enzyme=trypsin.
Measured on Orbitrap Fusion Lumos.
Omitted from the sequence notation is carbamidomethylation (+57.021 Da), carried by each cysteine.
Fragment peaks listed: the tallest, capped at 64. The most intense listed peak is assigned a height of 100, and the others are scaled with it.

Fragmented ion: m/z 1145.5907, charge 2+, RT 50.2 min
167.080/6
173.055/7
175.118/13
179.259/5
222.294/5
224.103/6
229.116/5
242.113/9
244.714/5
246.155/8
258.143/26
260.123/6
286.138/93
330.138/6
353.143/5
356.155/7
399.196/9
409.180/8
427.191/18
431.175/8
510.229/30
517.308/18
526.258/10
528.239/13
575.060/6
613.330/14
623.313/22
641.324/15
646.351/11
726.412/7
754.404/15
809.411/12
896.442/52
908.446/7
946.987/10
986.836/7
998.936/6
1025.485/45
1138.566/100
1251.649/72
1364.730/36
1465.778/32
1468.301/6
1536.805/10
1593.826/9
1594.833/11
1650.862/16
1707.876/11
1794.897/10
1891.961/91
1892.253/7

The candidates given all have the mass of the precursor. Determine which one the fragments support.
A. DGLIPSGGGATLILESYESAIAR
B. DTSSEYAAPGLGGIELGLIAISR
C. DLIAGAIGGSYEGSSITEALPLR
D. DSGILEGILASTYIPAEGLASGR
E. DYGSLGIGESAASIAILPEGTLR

Which one? A, DGLIPSGGGATLILESYESAIAR.

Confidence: near certain, 99%
Explained peaks:
| m/z | ion |
|---|---|
| 175.12 | y1 |
| 246.16 | y2 |
| 517.31 | y5 |
| 646.35 | y6 |
| 809.41 | y7 |
| 896.44 | y8 |
| 1025.49 | y9 |
| 1138.57 | y10 |
| 1251.65 | y11 |
| 1364.73 | y12 |
| 1465.78 | y13 |
| 1536.81 | y14 |
| 1593.83 | y15 |
| 1650.86 | y16 |
| 1707.88 | y17 |
| 1794.90 | y18 |
| 1891.96 | y19 |
| 173.06 | b2 |
| 286.14 | b3 |
| 908.45 | b11-H2O |
| 258.14 | a3 |
| 224.10 | internal PSG-H2O |
| 242.11 | internal PSG |
| 356.16 | internal PSGGG |
| 427.19 | internal PSGGGA |
| 1594.83 | y15 M+1 |